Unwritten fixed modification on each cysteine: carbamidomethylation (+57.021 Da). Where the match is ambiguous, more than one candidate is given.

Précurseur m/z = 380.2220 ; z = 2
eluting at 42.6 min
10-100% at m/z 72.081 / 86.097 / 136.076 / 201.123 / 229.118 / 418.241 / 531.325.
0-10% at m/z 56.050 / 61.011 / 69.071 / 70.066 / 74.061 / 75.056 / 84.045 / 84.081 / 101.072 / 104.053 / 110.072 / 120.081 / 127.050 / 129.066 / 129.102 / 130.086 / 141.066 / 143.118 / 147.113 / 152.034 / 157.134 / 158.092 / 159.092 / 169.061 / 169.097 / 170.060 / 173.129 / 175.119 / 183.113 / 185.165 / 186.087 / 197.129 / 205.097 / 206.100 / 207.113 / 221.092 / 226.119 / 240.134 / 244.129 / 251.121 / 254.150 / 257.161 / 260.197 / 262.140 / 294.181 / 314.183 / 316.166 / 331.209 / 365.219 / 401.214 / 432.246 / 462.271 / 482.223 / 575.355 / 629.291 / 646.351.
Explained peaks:
y(1) +R	175.119
y(3) +GV	331.209
y(4) +S	418.241
y(5) +I	531.325
y(6) +D	646.351
b(2) +LD	229.118
y(1)-NH3	158.092
y(2)-NH3	257.161
y(3)-NH3	314.183
y(4)-NH3	401.214
a(2)	201.123
int(SGV-H2O)	226.119
int(SGV)	244.129
imm. V	72.081
imm. L/I	86.097
Leading candidate: LDISGVR
Confidence in the match: 99%
Chemical formula: C32H58N10O11 | Calculated mass: 758.4287 Da | Explained intensity: 60% | Backbone bonds with an ion: 5 of 6 | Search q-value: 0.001 | From protein: Fibrillin-1 (fbn1, A0A8P4KN02) | Position in protein: 2196-2202 | Organism: Dicentrarchus labrax | Neutral mass: 758.429 Da

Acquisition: Derived from Dicentrarchus labrax. Enzyme: trypsin. Analysis was carried out on Q Exactive.